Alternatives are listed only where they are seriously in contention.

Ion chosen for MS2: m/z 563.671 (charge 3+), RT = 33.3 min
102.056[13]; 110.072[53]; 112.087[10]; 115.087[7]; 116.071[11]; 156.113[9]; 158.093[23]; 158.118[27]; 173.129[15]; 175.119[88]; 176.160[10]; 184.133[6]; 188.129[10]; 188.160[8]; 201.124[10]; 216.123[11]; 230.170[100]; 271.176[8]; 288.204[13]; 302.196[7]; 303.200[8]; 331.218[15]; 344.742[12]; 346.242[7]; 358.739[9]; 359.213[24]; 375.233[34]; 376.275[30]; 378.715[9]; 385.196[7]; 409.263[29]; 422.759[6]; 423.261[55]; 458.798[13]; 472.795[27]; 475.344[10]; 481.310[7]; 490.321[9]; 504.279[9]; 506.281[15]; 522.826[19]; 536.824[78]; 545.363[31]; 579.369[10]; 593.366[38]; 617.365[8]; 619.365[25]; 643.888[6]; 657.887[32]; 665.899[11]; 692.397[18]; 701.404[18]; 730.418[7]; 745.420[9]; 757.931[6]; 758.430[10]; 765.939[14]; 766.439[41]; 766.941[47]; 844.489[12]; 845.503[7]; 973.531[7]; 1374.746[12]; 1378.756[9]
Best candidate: [+229.1629]-EK[+229.1629]EVQLESLR
Posterior probability: 0.99
Modified residues: a TMT 6/10/11-plex tag on the N-terminus and a TMT 6/10/11-plex tag on K2
Chemical formula: C68[13C]8H131N17[15N]2O23
Intensity explained: 55%
Bonds covered: 9 of 9
Matched peaks:
102.056[13] immonium E; 110.072[53] ?; 112.087[10] immonium R-NH3; 115.087[7] ?; 116.071[11] ?; 156.113[9] ?; 158.093[23] y1-NH3; 158.118[27] ?; 173.129[15] internal SL-CO; 175.119[88] y1; 176.160[10] ?; 184.133[6] ?; 188.129[10] ?; 188.160[8] ?; 201.124[10] internal SL; 216.123[11] ?; 230.170[100] cleaved tag; 271.176[8] y2-NH3; 288.204[13] y2; 302.196[7] ?; 303.200[8] ?; 331.218[15] a1; 344.742[12] ?; 346.242[7] ?; 358.739[9] b2²⁺; 359.213[24] b1; 375.233[34] y3; 376.275[30] ?; 378.715[9] ?; 385.196[7] ?; 409.263[29] ?; 422.759[6] ?; 423.261[55] b3²⁺; 458.798[13] ?; 472.795[27] b4²⁺; 475.344[10] ?; 481.310[7] ?; 490.321[9] ?; 504.279[9] y4; 506.281[15] ?; 522.826[19] ?; 536.824[78] b5²⁺; 545.363[31] ?; 579.369[10] ?; 593.366[38] b6²⁺; 617.365[8] y5; 619.365[25] ?; 643.888[6] ?; 657.887[32] b7²⁺; 665.899[11] y9²⁺; 692.397[18] b8-H2O²⁺; 701.404[18] b8²⁺; 730.418[7] ?; 745.420[9] y6; 757.931[6] ?; 758.430[10] ?; 765.939[14] ?; 766.439[41] ?; 766.941[47] ?; 844.489[12] y7; 845.503[7] ?; 973.531[7] y8; 1374.746[12] ?; 1378.756[9] ?

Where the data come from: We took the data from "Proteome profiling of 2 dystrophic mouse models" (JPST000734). This one is from Mus musculus. Sample details: strain: C57BL/6 background; material: tibialis anterior muscle; health: mixed: healthy and Duchenne muscular dystrophy models; time: 16 weeks of age; multiplexed genotypes: wild type, mdx, mdx52 (3 mice each); fraction: IEF fraction 64. Digestion protease: trypsin. Peptides were fragmented with HCD and the spectra were recorded on Q Exactive.